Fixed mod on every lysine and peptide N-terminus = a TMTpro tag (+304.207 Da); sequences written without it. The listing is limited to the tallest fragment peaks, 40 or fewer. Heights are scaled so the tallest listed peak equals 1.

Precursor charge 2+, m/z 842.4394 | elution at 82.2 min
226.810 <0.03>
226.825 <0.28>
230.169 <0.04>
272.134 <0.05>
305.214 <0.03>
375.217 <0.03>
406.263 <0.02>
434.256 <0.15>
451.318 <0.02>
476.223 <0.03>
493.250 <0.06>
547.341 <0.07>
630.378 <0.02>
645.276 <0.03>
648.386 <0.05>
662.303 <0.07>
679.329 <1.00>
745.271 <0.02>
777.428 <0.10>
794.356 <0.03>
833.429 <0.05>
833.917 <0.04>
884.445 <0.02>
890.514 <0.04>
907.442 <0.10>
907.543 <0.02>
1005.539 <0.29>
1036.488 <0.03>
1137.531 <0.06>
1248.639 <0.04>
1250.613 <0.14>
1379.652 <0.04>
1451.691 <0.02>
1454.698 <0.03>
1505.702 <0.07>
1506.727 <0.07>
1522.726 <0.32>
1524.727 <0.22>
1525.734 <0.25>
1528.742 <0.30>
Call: ELTELDWGFNR, probability 0.99
Mods: only the fixed ones; Calculated mass: 1682.8589 Da; Bonds covered: 8 of 10; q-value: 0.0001; Organism: Bdellovibrio bacteriovorus; Precursor neutral mass: 1682.864 Da; Stretches of unproven order: F9-R11
Fragment matches: y2-17 at 272.134, cleaved tag at 305.214, a1 at 406.263, b1 at 434.256, y4-17 at 476.223, y4 at 493.250, b2 at 547.341, b3-18 at 630.378, b3 at 648.386, y5-17 at 662.303, y5 at 679.329, b4 at 777.428, y6 at 794.356, precursor-18^2 at 833.429, precursor-17^2 at 833.917, b5 at 890.514, y7 at 907.442, b6 at 1005.539, y8 at 1036.488, y9 at 1137.531, b8 at 1248.639, y10 at 1250.613

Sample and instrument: Taxonomy: Bdellovibrio bacteriovorus HD100. Conditions of this sample: strain: HD100 and K-12 MG1655; material: cell pellet; genotype: wild type; medium: Ca/HEPES buffer. The protease used was trypsin. MS instrument: Orbitrap Fusion Lumos.